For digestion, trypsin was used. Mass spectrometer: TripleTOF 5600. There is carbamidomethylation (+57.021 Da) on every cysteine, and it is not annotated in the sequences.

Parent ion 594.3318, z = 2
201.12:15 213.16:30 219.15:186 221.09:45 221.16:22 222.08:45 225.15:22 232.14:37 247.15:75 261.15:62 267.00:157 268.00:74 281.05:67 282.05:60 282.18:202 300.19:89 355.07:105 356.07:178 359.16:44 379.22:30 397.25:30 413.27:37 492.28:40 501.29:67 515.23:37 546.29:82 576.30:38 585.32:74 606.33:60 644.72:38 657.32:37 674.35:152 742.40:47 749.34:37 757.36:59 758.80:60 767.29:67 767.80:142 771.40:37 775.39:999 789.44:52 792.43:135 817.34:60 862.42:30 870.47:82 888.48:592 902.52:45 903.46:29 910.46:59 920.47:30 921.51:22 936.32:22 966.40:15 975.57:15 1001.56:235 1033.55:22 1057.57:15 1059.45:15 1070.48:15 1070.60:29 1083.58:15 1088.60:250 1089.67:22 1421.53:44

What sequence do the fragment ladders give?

The precursor at m/z 594.3318, charge 2+, has a neutral mass of 1186.649 Da.

Reading from the C-terminal end, the y series starts at water plus a proton (19.018):
y? 546.29: +527.27 = a stretch of undetermined residues
y? 674.35: +128.06 = Q
y? 775.39: +101.04 = T
y? 888.48: +113.09 = L/I
y? 1001.56: +113.08 = L/I
y? 1088.60: +87.04 = S
Subtracting the last y ion from MH+: 99.06 = V

b ions in order from the N-terminus, measured from a proton (1.007):
b? 300.19: +299.18 = a gap that could be L/I + W
b? 413.27: +113.08 = L/I

These singly charged ions give only part of the sequence: VSLLTQ[gap 527.27]. L is written for L/I.

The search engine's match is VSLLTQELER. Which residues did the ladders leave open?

527.27 Da is ELER, whose residues add up to 527.270.
Its calculated mass is 1186.656 Da, and the precursor gives 1186.649.

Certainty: confident, 98%
Fragment annotation:
ion	m/z
internal SL	201.12
b3-H2O	282.18
b3	300.19
internal TQE	359.16
b4	413.27
y8-H2O^2+	492.28
y8^2+	501.29
y4	546.29
y5-NH3	657.32
y5	674.35
y6	775.39
y7-H2O	870.47
y7	888.48
y8	1001.56
y9-H2O	1070.60
y9	1088.60